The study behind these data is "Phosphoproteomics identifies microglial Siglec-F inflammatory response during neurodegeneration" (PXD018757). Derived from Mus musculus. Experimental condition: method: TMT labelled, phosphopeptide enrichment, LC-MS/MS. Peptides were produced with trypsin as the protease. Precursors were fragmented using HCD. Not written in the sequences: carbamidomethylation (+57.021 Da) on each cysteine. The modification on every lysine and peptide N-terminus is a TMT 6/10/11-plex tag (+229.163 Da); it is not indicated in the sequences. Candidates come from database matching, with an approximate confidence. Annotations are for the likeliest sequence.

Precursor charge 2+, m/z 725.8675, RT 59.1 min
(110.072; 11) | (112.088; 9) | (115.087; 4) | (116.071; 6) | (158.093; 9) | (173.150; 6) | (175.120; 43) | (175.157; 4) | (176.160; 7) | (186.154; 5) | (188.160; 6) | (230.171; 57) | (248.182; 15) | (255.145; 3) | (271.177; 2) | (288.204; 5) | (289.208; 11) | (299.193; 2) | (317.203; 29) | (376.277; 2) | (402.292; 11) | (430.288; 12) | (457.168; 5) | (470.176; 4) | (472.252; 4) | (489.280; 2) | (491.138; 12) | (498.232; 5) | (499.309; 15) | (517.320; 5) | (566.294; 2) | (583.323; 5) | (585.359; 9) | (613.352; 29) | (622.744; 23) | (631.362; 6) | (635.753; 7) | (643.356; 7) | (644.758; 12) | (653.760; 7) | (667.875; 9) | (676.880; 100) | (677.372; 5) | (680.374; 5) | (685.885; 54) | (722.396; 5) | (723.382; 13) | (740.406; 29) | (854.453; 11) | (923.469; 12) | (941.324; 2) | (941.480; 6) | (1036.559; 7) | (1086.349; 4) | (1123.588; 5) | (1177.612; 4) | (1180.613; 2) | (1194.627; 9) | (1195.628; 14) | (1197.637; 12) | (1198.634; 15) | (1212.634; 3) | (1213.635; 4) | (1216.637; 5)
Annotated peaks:
imm R-NH3	112.088
y1-NH3+	158.093
y1+	175.120
intact tag	230.171
y2-NH3+	271.177
y2+	288.204
a1+	289.208
b1+	317.203
a2+	402.292
b2+	430.288
y4-NH3+	472.252
y4+	489.280
b3-H3PO4+	499.309
int PPGSNL	566.294
b4-H3PO4+	613.352
y6+	643.356
prec-H3PO4++	676.880
y7-H2O+	722.396
y7-NH3+	723.382
y7+	740.406
y8+	854.453
y9-H3PO4+	923.469
y10-H3PO4+	1036.559
Call: SIS[Phospho]NPPGSNLR (0.99)
Theoretical neutral mass: 1449.7180 Da | Precursor error: +1.7 ppm | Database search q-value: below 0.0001 | Stretches of unproven order: P6-G7, S8-N9